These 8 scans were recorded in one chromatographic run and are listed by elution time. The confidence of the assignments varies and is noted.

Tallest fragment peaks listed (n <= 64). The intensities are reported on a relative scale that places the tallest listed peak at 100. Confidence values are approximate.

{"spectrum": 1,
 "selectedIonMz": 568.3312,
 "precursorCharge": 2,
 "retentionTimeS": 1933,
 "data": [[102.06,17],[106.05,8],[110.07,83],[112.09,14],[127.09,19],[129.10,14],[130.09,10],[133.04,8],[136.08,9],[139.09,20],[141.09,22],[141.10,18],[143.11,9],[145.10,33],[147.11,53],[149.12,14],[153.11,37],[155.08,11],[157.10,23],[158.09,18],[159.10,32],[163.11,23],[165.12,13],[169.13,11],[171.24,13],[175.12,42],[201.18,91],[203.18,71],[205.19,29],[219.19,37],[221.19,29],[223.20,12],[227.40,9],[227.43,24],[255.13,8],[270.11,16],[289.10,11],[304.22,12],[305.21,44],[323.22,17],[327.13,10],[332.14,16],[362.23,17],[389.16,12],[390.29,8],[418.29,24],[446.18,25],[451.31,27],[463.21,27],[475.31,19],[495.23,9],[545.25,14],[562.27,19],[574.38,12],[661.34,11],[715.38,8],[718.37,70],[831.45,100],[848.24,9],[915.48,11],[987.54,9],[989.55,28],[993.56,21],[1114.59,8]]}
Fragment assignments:
175.12  y1
463.21  y4
562.27  y5
661.34  y6
718.37  y7
418.29  b1
475.31  b2
574.38  b3
158.09  y1-NH3
332.14  y2-NH3
389.16  y3-NH3
446.18  y4-NH3
545.25  y5-NH3
289.10  GGC[Propionamide] internal
112.09  imm(R-NH3)
305.21  cleaved tag
Best match: [iTRAQ8plex]-IGVVGGC[Propionamide]R (confidence 0.75); alternatively another sequence or form (confidence 0.25)
Measured neutral mass: 1134.648 Da

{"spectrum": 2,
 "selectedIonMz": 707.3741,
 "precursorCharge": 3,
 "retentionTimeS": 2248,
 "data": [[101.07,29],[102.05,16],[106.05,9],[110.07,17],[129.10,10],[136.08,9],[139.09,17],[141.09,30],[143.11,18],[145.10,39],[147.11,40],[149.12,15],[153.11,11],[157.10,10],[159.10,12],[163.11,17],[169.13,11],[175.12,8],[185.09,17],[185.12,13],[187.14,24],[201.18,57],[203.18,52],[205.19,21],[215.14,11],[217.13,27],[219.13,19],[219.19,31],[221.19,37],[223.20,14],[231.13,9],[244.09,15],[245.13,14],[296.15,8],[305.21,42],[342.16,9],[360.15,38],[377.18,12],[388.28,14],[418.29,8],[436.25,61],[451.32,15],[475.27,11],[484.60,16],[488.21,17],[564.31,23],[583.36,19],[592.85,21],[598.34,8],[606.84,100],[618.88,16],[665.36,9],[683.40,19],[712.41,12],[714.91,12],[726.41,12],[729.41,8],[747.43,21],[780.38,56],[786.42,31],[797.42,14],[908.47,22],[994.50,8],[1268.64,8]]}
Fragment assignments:
106.05  y1
219.13  y2
436.25  b1
564.31  b2
665.36  b3
780.38  b4
606.84  b5 2+
786.42  b8 2+
598.34  b5-NH3 2+
360.15  PFD internal
488.21  PFDQ internal
101.07  imm(Q)
Best match: [iTRAQ8plex]-MQTDK[iTRAQ8plex]PFDQTTIS (confidence 0.99)
Measured neutral mass: 2119.100 Da
Peptide ends: one end was not made by the enzyme
Stretches of unproven order: P6-D8, Q9-T11

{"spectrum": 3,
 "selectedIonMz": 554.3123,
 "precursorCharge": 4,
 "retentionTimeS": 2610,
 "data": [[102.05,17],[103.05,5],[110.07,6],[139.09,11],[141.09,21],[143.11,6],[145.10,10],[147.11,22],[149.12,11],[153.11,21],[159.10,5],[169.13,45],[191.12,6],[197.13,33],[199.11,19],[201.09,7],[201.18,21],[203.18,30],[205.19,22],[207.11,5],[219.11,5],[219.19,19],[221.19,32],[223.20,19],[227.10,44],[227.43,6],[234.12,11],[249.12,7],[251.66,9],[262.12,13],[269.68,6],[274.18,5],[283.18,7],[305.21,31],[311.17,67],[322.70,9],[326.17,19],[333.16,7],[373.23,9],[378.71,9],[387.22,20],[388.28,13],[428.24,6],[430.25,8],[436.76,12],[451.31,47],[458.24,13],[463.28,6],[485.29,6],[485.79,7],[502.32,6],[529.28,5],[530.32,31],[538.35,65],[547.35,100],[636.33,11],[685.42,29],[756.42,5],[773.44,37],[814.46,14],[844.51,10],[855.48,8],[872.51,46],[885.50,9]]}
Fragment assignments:
451.31  y1
538.35  y2
269.68  y2 2+
685.42  y3
814.46  y4
885.50  y5
547.35  b2
274.18  b2 2+
322.70  b3 2+
773.44  b4
387.22  b4 2+
872.51  b5
436.76  b5 2+
485.29  b6 2+
530.32  b2-NH3
756.42  b4-NH3
378.71  b4-NH3 2+
855.48  b5-NH3
428.24  b5-NH3 2+
844.51  a5
311.17  PVN internal
326.17  PEV internal
458.24  PVNF internal
636.33  PEVPVN internal
102.05  imm(E)
485.79  b6 2+ iso1
Best match: K[iTRAQ8plex]NPEVPVNFAEFSK[iTRAQ8plex] (confidence 0.55); alternatively [iTRAQ8plex]-KNPEVPVNFAEFSK[iTRAQ8plex] (confidence 0.45)
These differ only in where the modification sits.
Measured neutral mass: 2213.220 Da

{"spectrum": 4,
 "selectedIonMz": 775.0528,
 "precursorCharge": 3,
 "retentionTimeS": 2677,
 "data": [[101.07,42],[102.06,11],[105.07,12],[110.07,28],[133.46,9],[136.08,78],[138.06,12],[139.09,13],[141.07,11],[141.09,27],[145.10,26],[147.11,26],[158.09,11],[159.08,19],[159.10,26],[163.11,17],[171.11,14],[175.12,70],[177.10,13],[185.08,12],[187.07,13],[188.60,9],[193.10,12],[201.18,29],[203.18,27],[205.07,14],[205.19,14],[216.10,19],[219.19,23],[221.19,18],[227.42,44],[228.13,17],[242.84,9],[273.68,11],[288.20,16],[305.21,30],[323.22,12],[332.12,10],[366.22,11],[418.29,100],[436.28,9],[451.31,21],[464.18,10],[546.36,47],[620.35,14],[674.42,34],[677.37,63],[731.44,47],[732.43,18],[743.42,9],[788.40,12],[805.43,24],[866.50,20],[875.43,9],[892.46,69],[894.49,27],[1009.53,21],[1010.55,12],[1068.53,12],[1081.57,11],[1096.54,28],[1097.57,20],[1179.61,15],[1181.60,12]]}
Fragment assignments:
175.12  y1
288.20  y2
620.35  y5
677.37  y6
805.43  y7
892.46  y8
1096.54  y10
418.29  b1
546.36  b2
674.42  b3
731.44  b4
894.49  b5
1009.53  b6
158.09  y1-NH3
788.40  y7-NH3
875.43  y8-NH3
866.50  a5
159.08  N[Deamidated]A-CO internal
187.07  N[Deamidated]A internal
205.07  M[Oxidation]G internal
216.10  SQ internal
464.18  QGYN[Deamidated] internal
101.07  imm(Q)
136.08  imm(Y)
Best match: [iTRAQ8plex]-LQQGYN[Deamidated]AM[Oxidation]GFSQGGQFLR (confidence 0.85); alternatively another sequence or form (confidence 0.15)
Measured neutral mass: 2322.137 Da
Stretches of unproven order: A7-M8, G9-F10, G14-F16

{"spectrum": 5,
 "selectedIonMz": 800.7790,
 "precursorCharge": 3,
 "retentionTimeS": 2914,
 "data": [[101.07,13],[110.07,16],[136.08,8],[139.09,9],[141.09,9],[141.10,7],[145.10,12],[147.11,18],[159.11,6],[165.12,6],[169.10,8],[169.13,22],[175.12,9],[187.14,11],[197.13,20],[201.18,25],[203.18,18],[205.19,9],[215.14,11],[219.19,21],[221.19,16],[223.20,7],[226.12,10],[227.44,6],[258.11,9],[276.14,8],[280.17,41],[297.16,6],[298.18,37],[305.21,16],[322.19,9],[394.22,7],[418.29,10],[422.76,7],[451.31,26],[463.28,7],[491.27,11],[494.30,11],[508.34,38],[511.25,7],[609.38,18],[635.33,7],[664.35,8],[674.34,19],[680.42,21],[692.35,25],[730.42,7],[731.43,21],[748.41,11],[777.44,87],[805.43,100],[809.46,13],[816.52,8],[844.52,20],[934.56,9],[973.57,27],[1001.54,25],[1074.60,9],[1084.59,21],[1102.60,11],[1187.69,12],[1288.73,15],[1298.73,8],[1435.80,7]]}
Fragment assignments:
451.31  y1
508.34  y2
609.38  y3
680.42  y4
809.46  y5
1084.59  y7
1298.73  y9
491.27  b1
692.35  b4
805.43  b5
1001.54  b7
1102.60  b8
674.34  b4-H2O
463.28  a1
664.35  a4
777.44  a5
1074.60  a8
280.17  SIP-H2O internal
298.18  SIP internal
101.07  imm(Q)
305.21  cleaved tag
Best match: [iTRAQ8plex]-E[Carbamidomethyl]GGSIPVTLTFQEATGK[iTRAQ8plex] (confidence 0.70); alternatively another sequence or form (confidence 0.30)
Measured neutral mass: 2399.315 Da

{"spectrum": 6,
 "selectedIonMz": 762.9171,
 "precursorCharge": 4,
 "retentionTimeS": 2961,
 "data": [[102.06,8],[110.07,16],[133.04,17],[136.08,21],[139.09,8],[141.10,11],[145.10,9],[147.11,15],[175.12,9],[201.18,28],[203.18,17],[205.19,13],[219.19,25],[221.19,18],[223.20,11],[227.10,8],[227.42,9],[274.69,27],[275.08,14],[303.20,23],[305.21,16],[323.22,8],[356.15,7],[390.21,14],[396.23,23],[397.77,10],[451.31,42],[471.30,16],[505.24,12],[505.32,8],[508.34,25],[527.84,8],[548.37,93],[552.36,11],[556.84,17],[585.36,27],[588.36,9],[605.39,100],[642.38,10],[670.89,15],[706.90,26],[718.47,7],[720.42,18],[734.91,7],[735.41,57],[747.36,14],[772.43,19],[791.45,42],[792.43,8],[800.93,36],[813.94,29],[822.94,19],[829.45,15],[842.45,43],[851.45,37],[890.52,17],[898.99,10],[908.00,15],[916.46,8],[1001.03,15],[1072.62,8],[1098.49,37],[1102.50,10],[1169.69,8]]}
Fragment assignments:
451.31  y1
548.37  y2
274.69  y2 2+
556.84  b4 2+
1169.69  b5
585.36  b5 2+
642.38  b6 2+
735.41  b7 2+
800.93  b8 2+
851.45  b9 2+
908.00  b10 2+
1001.03  b12 2+
842.45  b9-H2O 2+
898.99  b10-H2O 2+
133.04  imm(C(cam))
305.21  cleaved tag
Best match: [iTRAQ8plex]-K[iTRAQ8plex]FLDGNE[Carbamidomethyl]MTLADC[Carbamidomethyl]NLLPK[iTRAQ8plex] (confidence 0.40); alternatively [iTRAQ8plex]-K[iTRAQ8plex]FLDGNEM[Carbamidomethyl]TLADC[Carbamidomethyl]NLLPK[iTRAQ8plex] (confidence 0.20); alternatively [iTRAQ8plex]-K[iTRAQ8plex]FLD[Carbamidomethyl]GNEMTLADC[Carbamidomethyl]NLLPK[iTRAQ8plex] (confidence 0.05); alternatively another sequence or form (confidence 0.35)
These differ only in where the modification sits.
Measured neutral mass: 3047.639 Da

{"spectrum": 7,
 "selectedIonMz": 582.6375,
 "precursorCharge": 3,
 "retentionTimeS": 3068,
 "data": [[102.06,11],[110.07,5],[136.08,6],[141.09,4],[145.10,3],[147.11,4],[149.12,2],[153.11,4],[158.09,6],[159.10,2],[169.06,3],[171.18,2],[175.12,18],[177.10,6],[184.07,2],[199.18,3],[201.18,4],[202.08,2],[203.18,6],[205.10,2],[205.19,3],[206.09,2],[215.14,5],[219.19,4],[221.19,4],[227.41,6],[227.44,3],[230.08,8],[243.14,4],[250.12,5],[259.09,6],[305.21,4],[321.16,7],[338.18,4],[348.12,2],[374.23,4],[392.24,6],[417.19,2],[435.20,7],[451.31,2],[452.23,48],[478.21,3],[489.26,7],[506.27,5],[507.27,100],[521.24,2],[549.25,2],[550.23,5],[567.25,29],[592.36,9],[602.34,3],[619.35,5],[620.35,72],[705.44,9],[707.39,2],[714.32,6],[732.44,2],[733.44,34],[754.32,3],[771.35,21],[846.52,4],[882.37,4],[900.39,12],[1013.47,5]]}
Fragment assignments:
175.12  y1
338.18  y2
452.23  y3
567.25  y4
714.32  y5
771.35  y6
900.39  y7
1013.47  y8
392.24  b1
507.27  b2
620.35  b3
733.44  b4
846.52  b5
158.09  y1-NH3
321.16  y2-NH3
435.20  y3-NH3
550.23  y4-NH3
754.32  y6-NH3
882.37  y7-H2O
489.26  b2-H2O
602.34  b3-H2O
592.36  a3
705.44  a4
177.10  GF-CO internal
202.08  N[Deamidated]N-CO internal
205.10  GF internal
215.14  LE-CO internal
230.08  N[Deamidated]N internal
243.14  LE internal
102.06  imm(E)
136.08  imm(Y)
305.21  cleaved tag
Best match: [iTRAQ8plex]-SDLLLEGFN[Deamidated]NYR (confidence 0.99)
Measured neutral mass: 1744.891 Da
Stretches of unproven order: none

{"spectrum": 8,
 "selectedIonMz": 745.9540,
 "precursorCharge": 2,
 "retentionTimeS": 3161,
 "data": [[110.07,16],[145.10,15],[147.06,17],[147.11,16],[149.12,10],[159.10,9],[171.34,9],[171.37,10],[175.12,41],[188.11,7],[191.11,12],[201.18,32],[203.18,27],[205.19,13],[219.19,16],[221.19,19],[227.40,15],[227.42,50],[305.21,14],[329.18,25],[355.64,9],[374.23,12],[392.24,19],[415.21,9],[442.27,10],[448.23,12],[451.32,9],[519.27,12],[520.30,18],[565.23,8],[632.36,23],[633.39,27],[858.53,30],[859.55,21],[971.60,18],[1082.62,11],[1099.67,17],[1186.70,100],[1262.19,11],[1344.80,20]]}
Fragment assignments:
175.12  y1
448.23  y3
519.27  y4
632.36  y5
858.53  y7
971.60  y8
1099.67  y9
392.24  b1
520.30  b2
633.39  b3
859.55  b5
1082.62  y9-NH3
Best match: [iTRAQ8plex]-SQLLLLAC[Propionamide]VR (confidence 0.75); alternatively another sequence or form (confidence 0.25)
Measured neutral mass: 1489.893 Da

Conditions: Taxonomy: Capra hircus. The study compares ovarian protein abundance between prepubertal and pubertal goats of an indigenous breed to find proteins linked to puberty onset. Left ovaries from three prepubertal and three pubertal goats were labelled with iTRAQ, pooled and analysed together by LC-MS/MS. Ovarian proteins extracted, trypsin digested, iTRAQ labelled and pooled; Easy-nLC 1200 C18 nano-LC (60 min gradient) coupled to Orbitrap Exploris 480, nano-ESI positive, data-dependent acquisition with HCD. Digest: trypsin.